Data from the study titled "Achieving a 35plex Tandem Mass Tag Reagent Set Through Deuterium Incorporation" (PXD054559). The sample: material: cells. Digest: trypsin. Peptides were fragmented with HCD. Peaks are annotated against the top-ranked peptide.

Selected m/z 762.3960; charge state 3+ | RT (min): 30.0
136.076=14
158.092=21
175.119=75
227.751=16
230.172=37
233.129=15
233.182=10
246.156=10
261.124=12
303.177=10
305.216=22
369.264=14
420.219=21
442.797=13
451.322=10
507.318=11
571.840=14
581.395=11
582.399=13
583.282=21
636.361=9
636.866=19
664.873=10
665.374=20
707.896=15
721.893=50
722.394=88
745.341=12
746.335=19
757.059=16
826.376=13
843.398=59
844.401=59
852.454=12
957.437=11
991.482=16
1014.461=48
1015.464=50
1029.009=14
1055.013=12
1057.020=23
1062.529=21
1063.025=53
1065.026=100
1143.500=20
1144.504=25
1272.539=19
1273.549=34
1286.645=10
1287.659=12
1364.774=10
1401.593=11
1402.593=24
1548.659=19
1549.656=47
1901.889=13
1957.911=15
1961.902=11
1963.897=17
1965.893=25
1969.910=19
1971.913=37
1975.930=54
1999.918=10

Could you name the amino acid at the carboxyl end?
Arginine (R)

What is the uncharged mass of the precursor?
2284.166 Da. Working: subtract the proton mass 1.00728 from the m/z, then multiply by 3.

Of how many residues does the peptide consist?
Residues: 14.

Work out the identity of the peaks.
y1 = 175.119, y2 = 246.156, y4 = 420.219, y5 = 583.282, y7 = 843.398, y8 = 957.437, y9 = 1014.461, y10 = 1143.500, y11 = 1272.539, y12 = 1401.593, y13 = 1548.659, b1^2 = 369.264, b2^2 = 442.797, b3^2 = 507.318, b4^2 = 571.840, b5^2 = 636.361, b6^2 = 664.873, b7^2 = 721.893, y1-NH3 = 158.092, y7-NH3 = 826.376, imm. Y = 136.076, intact tag = 305.216, b7^2 13C = 722.394, y7 13C = 844.401, y9 13C = 1015.464, y10 13C = 1144.504

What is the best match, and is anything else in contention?
#1 (tmtpro)-K(tmtpro)FEEEGNPYYSSAR | secure, 99%

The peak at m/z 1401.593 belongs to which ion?
At m/z 1401.593: y12, corresponding to the last 12 residues (EEEGNPYYSSAR), charge 1+.

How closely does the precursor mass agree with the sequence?
Theoretical m/z 762.3946; mass error +1.8 ppm.

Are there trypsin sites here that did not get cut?
Uncut after K1; total 1.

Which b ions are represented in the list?
b1, b2, b3, b4, b5, b6 and b7.